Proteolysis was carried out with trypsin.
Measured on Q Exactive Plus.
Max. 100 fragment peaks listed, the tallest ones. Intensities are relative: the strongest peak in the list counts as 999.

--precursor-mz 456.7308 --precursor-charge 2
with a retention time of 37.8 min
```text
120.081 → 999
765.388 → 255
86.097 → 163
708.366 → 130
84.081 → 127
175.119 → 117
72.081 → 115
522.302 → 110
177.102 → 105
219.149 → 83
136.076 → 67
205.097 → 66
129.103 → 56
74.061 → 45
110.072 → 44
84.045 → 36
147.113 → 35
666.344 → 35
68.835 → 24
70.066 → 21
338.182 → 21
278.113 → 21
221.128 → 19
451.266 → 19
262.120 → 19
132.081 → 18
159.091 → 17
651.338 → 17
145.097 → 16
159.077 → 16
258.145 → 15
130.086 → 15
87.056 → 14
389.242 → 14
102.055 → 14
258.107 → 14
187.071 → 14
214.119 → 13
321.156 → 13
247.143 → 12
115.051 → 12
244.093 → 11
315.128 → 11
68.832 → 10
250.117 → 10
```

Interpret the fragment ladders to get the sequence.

The precursor has m/z 456.7308 and charge 2+, which gives a neutral mass of 911.447 Da.

y ladder (C-terminus first), start = water + proton (19.018):
y1 175.119: +156.101 = R
y2 338.182: +163.063 = Y
y3 451.266: +113.084 = L/I
y4 522.302: +71.036 = A
y(n) 708.366: +186.064 = possibly W, or A + D, or E + G
y(n) 765.388: +57.022 = G
Between the last y ion and the whole peptide (MH+): 147.07 = F

Start at 1.007 (a proton) and follow the b series from the N-terminus:
b2 205.097: +204.090 = possibly F + G
b3 262.120: +57.023 = G

The complement of y 522.302 lies 129.04 from b 262.120: E

So the match is FGGEALYR, and its mass works out to 911.450 Da. Caveat: nothing in these steps tells L from I.

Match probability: 0.99
Ion assignments: 175.119 y1; 338.182 y2; 451.266 y3; 522.302 y4; 708.366 y6; 765.388 y7; 205.097 b2; 262.120 b3; 321.156 y2-NH3; 177.102 a2; 87.056 GG-CO internal; 115.051 GG internal; 159.077 GE-CO internal; 187.071 GE internal; 244.093 GGE internal; 258.107 GEA internal; 315.128 GGEA internal; 84.045 Imm-E-H2O; 86.097 Imm-L/I; 102.055 Imm-E; 120.081 Imm-F; 136.076 Imm-Y